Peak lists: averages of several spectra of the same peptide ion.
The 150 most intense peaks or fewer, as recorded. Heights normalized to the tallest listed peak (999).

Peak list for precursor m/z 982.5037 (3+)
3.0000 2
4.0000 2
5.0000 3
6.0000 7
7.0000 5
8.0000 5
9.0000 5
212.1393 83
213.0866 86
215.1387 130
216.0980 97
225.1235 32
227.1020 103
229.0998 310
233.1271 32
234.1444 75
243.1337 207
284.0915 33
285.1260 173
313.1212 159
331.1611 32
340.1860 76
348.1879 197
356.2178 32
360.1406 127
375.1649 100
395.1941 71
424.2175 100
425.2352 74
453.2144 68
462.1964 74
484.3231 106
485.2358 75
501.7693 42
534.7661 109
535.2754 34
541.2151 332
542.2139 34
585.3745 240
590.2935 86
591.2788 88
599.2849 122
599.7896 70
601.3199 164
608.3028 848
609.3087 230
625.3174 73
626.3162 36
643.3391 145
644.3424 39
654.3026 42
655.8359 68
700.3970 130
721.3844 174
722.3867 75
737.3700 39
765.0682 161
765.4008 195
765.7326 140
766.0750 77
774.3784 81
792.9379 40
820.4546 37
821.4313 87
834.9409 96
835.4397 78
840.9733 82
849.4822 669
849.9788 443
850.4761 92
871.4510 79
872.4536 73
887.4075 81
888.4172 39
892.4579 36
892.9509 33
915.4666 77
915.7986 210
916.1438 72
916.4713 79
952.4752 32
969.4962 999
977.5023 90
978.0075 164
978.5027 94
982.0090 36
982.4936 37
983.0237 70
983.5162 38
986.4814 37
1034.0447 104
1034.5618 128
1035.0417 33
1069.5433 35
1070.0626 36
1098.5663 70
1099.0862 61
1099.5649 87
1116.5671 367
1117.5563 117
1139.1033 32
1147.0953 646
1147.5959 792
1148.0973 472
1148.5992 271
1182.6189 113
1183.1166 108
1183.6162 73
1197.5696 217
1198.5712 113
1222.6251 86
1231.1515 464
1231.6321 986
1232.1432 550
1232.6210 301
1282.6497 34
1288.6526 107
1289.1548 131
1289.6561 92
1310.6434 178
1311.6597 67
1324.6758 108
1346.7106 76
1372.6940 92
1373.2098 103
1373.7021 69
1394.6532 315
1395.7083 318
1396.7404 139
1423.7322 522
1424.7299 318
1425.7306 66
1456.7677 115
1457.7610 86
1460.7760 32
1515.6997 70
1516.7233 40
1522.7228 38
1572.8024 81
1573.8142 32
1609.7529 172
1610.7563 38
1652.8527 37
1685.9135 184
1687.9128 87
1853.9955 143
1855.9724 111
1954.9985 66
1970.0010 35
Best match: SIPADPAPELGLDTSR[Deamidated]PIMYVLPYNSK
Confidence: 0.90
Elemental formula: C133H209N31O42S; Intensity explained: 28%; Bonds covered: 10 of 26; Taxon: Escherichia coli; Residues the ladder does not order: S1-I2, P3-D5, P6-E9, G11-R16, P17-Y20, P23-Y24, S26-K27
Assignments: 234.1444 = y2; 331.1611 = y3-NH3; 340.1860 = int PEL; 348.1879 = y3; 375.1649 = int PYN; 395.1941 = int PAPE; 462.1964 = int PYNS; 590.2935 = y5-H2O; 591.2788 = y5-NH3; 608.3028 = y5; 609.3087 = y5 M+1; 625.3174 = int PELGLD; 626.3162 = int PELGLD M+1; 721.3844 = y6; 722.3867 = y6 M+1; 820.4546 = y7; 915.7986 = y25^3+; 916.1438 = y25^3+ M+1; 916.4713 = y25^3+ M+2; 969.4962 = y17-NH3^2+; 978.0075 = y17^2+; 978.5027 = y17^2+ M+1; 982.4936 = precursor^3+; 1034.5618 = y18^2+; 1222.6251 = y22-H2O^2+; 1231.6321 = y22^2+; 1232.1432 = y22^2+ M+1; 1324.6758 = y11; 1652.8527 = y14-NH3; 1954.9985 = y17

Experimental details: Sample source (organism): Escherichia coli. Note that fragmentation was by HCD.